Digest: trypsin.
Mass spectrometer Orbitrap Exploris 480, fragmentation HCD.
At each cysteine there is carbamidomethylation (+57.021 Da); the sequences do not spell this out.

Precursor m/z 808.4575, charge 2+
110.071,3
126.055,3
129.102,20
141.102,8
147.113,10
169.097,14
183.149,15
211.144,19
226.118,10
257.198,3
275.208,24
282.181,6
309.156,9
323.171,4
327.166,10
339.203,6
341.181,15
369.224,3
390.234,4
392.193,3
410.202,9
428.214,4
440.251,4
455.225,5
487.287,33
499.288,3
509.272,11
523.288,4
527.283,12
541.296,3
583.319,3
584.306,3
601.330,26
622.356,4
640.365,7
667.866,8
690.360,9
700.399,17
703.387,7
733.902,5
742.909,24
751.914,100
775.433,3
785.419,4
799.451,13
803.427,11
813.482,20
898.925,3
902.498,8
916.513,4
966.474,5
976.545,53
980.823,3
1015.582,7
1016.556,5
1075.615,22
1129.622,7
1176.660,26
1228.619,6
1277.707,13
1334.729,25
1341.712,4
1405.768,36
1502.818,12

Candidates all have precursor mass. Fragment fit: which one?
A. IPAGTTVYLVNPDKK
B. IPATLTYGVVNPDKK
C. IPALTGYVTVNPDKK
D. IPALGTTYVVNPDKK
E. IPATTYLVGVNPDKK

Choose A, IPAGTTVYLVNPDKK. In terms of matched b and y ions, the counts are 28 for A, 19 for B, 18 for C, 19 for D and 18 for E.

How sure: 0.99
Identified fragments: y14^2 751.914, y8 976.545, y13 1405.768, y4 487.287, y10 1176.660, y5 601.330, y12 1334.729, y2 275.208, y14-H2O^2 742.909, y9 1075.615, y1-H2O 129.102, y7 813.482, b2 211.144, y6 700.399, int. PDK 341.181, a2 183.149, int. PA 169.097, y11 1277.707, precursor-H2O^2 799.451, int. PAGTTV 527.283, y14 1502.818, b8 803.427, int. PAGT 327.166, int. PAG 226.118, y1 147.113, y12^2 667.866, int. PA-CO 141.102, b11 1129.622, y13^2 703.387, b7 640.365, b10 1015.582, b3 282.181, b4 339.203, int. NPDK 455.225, b5 440.251, b9 916.513, b7-H2O 622.356, int. PAGTT 428.214, b13 1341.712, b6-H2O 523.288, b8-H2O 785.419, y3 390.234, y5-NH3 584.306, b6 541.296, a8 775.433, y5-H2O 583.319, y2-H2O 257.198